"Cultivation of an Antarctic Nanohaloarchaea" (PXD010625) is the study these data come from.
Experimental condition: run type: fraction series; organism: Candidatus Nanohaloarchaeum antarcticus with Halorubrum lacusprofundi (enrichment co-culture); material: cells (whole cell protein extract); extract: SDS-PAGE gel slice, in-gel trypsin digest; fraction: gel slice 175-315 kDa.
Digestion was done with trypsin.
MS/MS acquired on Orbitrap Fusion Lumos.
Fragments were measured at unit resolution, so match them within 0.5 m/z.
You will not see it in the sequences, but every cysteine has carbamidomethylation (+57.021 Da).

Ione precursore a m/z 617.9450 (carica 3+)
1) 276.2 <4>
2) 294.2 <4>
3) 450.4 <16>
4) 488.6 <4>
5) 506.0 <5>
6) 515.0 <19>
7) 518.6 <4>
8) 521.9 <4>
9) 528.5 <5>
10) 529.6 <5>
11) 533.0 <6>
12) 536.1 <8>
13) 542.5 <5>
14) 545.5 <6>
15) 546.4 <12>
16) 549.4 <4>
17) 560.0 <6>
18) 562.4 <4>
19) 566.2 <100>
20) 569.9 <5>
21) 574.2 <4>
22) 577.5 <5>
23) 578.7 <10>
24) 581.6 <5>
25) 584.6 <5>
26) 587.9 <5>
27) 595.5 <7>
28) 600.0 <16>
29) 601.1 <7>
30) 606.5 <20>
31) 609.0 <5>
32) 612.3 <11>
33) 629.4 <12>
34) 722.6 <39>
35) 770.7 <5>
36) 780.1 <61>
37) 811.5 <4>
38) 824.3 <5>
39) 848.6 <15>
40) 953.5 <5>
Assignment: GVHDGEGGDEAPSPSRER
Assignment confidence: very likely, 90%
Other contenders: none
Modifications: none; Monoisotopic mass: 1850.8143 Da; Error: -0.6 ppm
Labelled peaks: y16+++ (566.2) | y15++ (780.1) | y14++ (722.6) | y9++ (515.0) | y8++ (450.4) | y16++ (848.6) | y12++ (629.4) | parent-H2O+++ (612.3) | b6 (595.5) | b10 (953.5) | b9 (824.3) | b3 (294.2) | y7-NH3 (811.5) | b3-H2O (276.2)